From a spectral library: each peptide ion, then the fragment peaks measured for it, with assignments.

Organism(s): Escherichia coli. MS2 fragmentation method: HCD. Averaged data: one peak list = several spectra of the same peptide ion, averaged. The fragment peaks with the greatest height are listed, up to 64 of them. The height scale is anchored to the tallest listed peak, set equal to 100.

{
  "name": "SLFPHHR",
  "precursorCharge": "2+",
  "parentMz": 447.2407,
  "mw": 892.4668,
  "ions": [
  {"mz": 70.0657, "RelativeIntensity": 22, "annotation": "P immonium"},
  {"mz": 72.0813, "RelativeIntensity": 13},
  {"mz": 73.0474, "RelativeIntensity": 3},
  {"mz": 74.0606, "RelativeIntensity": 2},
  {"mz": 84.0448, "RelativeIntensity": 6},
  {"mz": 84.0812, "RelativeIntensity": 13},
  {"mz": 86.0969, "RelativeIntensity": 27, "annotation": "L/I immonium"},
  {"mz": 87.0557, "RelativeIntensity": 4},
  {"mz": 88.0397, "RelativeIntensity": 2},
  {"mz": 91.0578, "RelativeIntensity": 4},
  {"mz": 101.0712, "RelativeIntensity": 2},
  {"mz": 102.0553, "RelativeIntensity": 4},
  {"mz": 110.0715, "RelativeIntensity": 44, "annotation": "H immonium"},
  {"mz": 112.0871, "RelativeIntensity": 3, "annotation": "R-NH3 immonium"},
  {"mz": 113.0711, "RelativeIntensity": 2},
  {"mz": 115.0867, "RelativeIntensity": 2},
  {"mz": 120.0809, "RelativeIntensity": 99, "annotation": "F immonium"},
  {"mz": 129.1022, "RelativeIntensity": 11},
  {"mz": 130.0862, "RelativeIntensity": 7},
  {"mz": 136.0756, "RelativeIntensity": 6},
  {"mz": 147.1127, "RelativeIntensity": 7},
  {"mz": 152.0565, "RelativeIntensity": 13},
  {"mz": 158.0923, "RelativeIntensity": 3, "annotation": "y1-NH3"},
  {"mz": 166.0610, "RelativeIntensity": 3},
  {"mz": 167.0553, "RelativeIntensity": 3},
  {"mz": 173.1283, "RelativeIntensity": 99, "annotation": "a2"},
  {"mz": 175.1188, "RelativeIntensity": 38, "annotation": "y1"},
  {"mz": 187.1440, "RelativeIntensity": 3},
  {"mz": 201.1231, "RelativeIntensity": 52, "annotation": "b2"},
  {"mz": 207.1237, "RelativeIntensity": 4, "annotation": "int(PH-CO)"},
  {"mz": 209.1030, "RelativeIntensity": 2},
  {"mz": 217.1333, "RelativeIntensity": 3, "annotation": "int(FP-CO)"},
  {"mz": 225.1218, "RelativeIntensity": 35},
  {"mz": 230.1140, "RelativeIntensity": 4},
  {"mz": 233.1646, "RelativeIntensity": 3},
  {"mz": 235.1187, "RelativeIntensity": 12, "annotation": "int(PH)"},
  {"mz": 241.1186, "RelativeIntensity": 3},
  {"mz": 245.1280, "RelativeIntensity": 3, "annotation": "int(FP)"},
  {"mz": 247.1074, "RelativeIntensity": 2},
  {"mz": 252.1450, "RelativeIntensity": 5},
  {"mz": 264.6429, "RelativeIntensity": 3},
  {"mz": 273.6480, "RelativeIntensity": 44, "annotation": "y4++"},
  {"mz": 275.1246, "RelativeIntensity": 4, "annotation": "int(HH)"},
  {"mz": 291.6518, "RelativeIntensity": 3, "annotation": "b5++"},
  {"mz": 295.1511, "RelativeIntensity": 7, "annotation": "y2-NH3"},
  {"mz": 303.1699, "RelativeIntensity": 3},
  {"mz": 312.1773, "RelativeIntensity": 21, "annotation": "y2"},
  {"mz": 338.1782, "RelativeIntensity": 3},
  {"mz": 347.1821, "RelativeIntensity": 12, "annotation": "y5++"},
  {"mz": 359.0279, "RelativeIntensity": 4},
  {"mz": 359.2395, "RelativeIntensity": 2},
  {"mz": 361.0252, "RelativeIntensity": 16},
  {"mz": 364.1762, "RelativeIntensity": 2},
  {"mz": 372.1774, "RelativeIntensity": 4, "annotation": "int(PHH)"},
  {"mz": 432.2097, "RelativeIntensity": 4, "annotation": "y3-NH3"},
  {"mz": 449.2364, "RelativeIntensity": 20, "annotation": "y3"},
  {"mz": 463.2483, "RelativeIntensity": 4},
  {"mz": 472.3238, "RelativeIntensity": 2},
  {"mz": 529.2618, "RelativeIntensity": 7, "annotation": "y4-NH3"},
  {"mz": 543.3605, "RelativeIntensity": 4},
  {"mz": 546.2888, "RelativeIntensity": 100, "annotation": "y4"},
  {"mz": 614.3978, "RelativeIntensity": 2},
  {"mz": 676.3330, "RelativeIntensity": 2, "annotation": "y5-NH3"},
  {"mz": 693.3567, "RelativeIntensity": 26, "annotation": "y5"}
]
}
Confidence: secure, 99%